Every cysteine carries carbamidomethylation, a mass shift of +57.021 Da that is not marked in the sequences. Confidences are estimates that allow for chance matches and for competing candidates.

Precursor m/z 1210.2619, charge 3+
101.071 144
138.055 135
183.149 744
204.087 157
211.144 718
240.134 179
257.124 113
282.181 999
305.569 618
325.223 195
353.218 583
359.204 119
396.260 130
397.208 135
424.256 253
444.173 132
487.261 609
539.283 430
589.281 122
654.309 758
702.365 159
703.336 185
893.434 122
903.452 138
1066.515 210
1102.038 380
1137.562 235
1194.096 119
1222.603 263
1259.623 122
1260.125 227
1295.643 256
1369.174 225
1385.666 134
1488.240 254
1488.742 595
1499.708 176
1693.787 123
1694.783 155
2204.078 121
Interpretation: PLAAADDPAAFAMLAPLDALGHNYGVYTVTDQSPR
Certainty: high, 99%
Runners-up: none
PTMs: none
Theoretical neutral mass: 3627.7668 Da
Explained intensity: 83%
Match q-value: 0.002
Protein's organism: Mus musculus
Measured neutral mass: 3627.764 Da
Residues whose order the peaks leave open: P1-L2, P8-A10, F11-A12, P16-L20, G21-H22, G25-V26, T28-V29, T30-D31, S33-R35
Ion assignments: {"immonium Q": 101.071, "a2": 183.149, "b2": 211.144, "int(PAA)": 240.134, "b3": 282.181, "a4": 325.223, "b4": 353.218, "y3": 359.204, "a5": 396.260, "int(APLD)": 397.208, "b5": 424.256, "y4": 487.261, "b6": 539.283, "int(PAAFAM)": 589.281, "b7": 654.309, "y6": 703.336, "b10": 893.434, "y8": 903.452, "y9": 1066.515, "y20²⁺": 1102.038, "y21²⁺": 1137.562, "y22²⁺": 1194.096, "y11": 1222.603, "y23²⁺": 1259.623, "y23²⁺ M+1": 1260.125, "y12": 1385.666, "y28²⁺": 1488.240, "y28²⁺ M+1": 1488.742, "y13": 1499.708, "y15": 1693.787, "y15 M+1": 1694.783}

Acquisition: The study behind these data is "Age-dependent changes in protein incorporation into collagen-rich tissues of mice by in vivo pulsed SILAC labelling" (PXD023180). Sample species: Mus musculus. Sample conditions: treatment: pulsed SILAC heavy lysine diet. Enzymatic digestion was performed using trypsin. Fragmentation method: HCD.